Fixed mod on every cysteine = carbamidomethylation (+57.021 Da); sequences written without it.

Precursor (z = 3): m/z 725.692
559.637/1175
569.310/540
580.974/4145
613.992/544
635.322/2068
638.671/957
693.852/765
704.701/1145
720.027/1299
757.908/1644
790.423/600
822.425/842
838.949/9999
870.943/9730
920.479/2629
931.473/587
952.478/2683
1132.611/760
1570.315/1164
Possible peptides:
  DGVYPEKANPGREGVGLNM(+15.99)R (prob. 0.90)
Chemical formula: C91H147N29O31S
Theoretical neutral mass: 2174.0539 Da
Intensity explained: 75%
Bonds covered: 5 of 19
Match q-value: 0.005
Order not shown by the fragments: D1-V3, A8-R20
Peak identities:
m/z 635.322: y17³⁺
m/z 693.852: y13²⁺
m/z 720.027: parent-NH3³⁺
m/z 757.908: y14²⁺
m/z 790.423: y15-CH4SO²⁺
m/z 822.425: y15²⁺
m/z 838.949: y16-CH4SO²⁺
m/z 870.943: y16²⁺
m/z 920.479: y17-CH4SO²⁺
m/z 952.478: y17²⁺

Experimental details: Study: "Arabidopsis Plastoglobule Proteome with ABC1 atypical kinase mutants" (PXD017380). Sample from Arabidopsis thaliana. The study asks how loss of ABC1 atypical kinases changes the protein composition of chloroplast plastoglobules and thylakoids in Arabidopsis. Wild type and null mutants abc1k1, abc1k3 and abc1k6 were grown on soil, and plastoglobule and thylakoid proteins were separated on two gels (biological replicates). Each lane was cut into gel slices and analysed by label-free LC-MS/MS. Sample details: strain: Col-0; time: 2.5 weeks growth; medium: soil, 16 hour photoperiod. Proteins were proteolysed with trypsin. Acquisition was done on Q Exactive.